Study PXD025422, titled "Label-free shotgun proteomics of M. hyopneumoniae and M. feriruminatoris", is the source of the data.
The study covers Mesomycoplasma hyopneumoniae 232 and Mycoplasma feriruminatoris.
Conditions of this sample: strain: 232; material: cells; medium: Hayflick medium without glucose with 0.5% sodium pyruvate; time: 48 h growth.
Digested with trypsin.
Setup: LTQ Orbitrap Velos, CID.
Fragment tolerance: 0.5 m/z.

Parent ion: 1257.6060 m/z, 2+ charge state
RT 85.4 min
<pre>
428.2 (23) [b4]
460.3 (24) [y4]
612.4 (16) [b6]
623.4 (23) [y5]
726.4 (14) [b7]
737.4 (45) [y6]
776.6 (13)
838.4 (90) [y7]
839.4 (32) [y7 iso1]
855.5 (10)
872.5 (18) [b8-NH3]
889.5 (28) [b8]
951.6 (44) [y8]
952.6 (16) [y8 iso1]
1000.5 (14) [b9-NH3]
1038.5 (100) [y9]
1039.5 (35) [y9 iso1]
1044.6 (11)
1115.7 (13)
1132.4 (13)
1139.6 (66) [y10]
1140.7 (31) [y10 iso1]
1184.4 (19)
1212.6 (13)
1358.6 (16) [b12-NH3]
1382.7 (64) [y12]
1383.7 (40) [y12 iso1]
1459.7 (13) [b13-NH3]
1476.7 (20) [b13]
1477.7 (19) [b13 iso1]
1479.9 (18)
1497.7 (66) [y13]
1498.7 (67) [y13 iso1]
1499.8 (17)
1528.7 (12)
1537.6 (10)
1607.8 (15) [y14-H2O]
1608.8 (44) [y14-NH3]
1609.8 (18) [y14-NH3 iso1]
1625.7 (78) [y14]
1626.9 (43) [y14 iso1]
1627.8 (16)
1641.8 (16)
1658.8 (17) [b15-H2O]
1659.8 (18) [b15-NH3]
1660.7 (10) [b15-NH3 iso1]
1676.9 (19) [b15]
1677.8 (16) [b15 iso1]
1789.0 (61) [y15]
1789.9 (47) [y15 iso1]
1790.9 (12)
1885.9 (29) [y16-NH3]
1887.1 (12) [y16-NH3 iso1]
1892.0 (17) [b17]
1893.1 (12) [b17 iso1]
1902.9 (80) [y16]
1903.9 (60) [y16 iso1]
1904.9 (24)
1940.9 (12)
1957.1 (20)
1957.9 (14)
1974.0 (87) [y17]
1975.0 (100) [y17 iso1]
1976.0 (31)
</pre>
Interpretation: IDQAIANYQDDQTSLTNYLEAK, probability 99%
Chemical formula: C108H168N28O41
Monoisotopic mass: 2513.1922 Da
Precursor mass error: +2.1 ppm
Share of listed intensity explained: 85%
Cleavages seen: 14 of 21
Source protein: Lipoprotein (mhp377, Q600S7)
Position in protein: 101-122
Precursor neutral mass: 2513.197 Da
Residues whose order the peaks leave open: I1-A4, D11-Q12, L19-K22